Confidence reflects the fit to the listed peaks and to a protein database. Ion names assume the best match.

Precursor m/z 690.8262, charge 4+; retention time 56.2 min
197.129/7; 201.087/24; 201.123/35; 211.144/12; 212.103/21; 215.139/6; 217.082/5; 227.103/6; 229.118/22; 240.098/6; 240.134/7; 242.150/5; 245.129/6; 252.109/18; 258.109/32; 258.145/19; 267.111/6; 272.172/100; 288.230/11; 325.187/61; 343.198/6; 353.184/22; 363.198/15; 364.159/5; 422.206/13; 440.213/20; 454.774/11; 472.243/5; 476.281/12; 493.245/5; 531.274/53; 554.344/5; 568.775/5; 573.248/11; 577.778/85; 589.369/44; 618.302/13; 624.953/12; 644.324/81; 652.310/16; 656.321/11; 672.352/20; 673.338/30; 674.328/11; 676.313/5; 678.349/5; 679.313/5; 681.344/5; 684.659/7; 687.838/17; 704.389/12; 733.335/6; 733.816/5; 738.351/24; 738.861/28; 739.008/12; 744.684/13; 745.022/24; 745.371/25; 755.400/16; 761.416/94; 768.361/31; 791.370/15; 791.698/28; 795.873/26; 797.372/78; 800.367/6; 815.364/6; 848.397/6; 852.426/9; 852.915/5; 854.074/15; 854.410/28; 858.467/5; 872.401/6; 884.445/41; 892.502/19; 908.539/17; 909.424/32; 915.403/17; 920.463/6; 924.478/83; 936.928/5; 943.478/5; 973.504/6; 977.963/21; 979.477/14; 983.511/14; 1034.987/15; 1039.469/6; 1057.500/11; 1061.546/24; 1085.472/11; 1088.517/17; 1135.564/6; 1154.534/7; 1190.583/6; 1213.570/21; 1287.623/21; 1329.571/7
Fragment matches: y3 = 363.198, y4 = 476.281, y5 = 589.369, y6 = 704.389, y7 = 761.416, y8 = 924.478, y9 = 1061.546, y9(2+) = 531.274, y10 = 1190.583, y11 = 1287.623, y11(2+) = 644.324, y12(2+) = 687.838, y13(2+) = 738.351, y14(2+) = 795.873, y15(2+) = 852.426, y16(2+) = 909.424, y17(2+) = 977.963, y17(3+) = 652.310, y18(2+) = 1034.987, y19(3+) = 744.684, y20(3+) = 768.361, y21(3+) = 797.372, y23(3+) = 854.074, b2 = 201.087, b3 = 258.109, y12-NH3(2+) = 679.313, b3-H2O = 240.098, b4-H2O = 353.184, b5-H2O = 440.213, b10-H2O = 1039.469, int. LS = 201.123, int. DT = 217.082, int. PE = 227.103, int. LD = 229.118, int. GLS-H2O = 240.134, int. AGL = 242.150, int. NH = 252.109, int. GLS = 258.145, int. EH = 267.111, int. PEH = 364.159, y19(3+) isotope = 745.022, y23(3+) isotope = 854.410
Sequence: EAGLSAYNHNLDTSPEHYGDIISTR [99%]
Chemical formula: C118H178N34O43
Error: -1.1 ppm
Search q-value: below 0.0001
From protein: Biotin synthase (bioB, Q1DCV9)
Residues: 171-195
Organism: Myxococcus xanthus
Precursor neutral mass: 2759.276 Da
Order not shown by the fragments: E1-A2, S23-R25

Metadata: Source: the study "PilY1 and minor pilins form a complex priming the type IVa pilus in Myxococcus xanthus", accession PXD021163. organism=Myxococcus xanthus DK 1622. Sample conditions: strain: DK1622 derivative. Proteins were subjected to digestion with trypsin. Instrument = Q Exactive.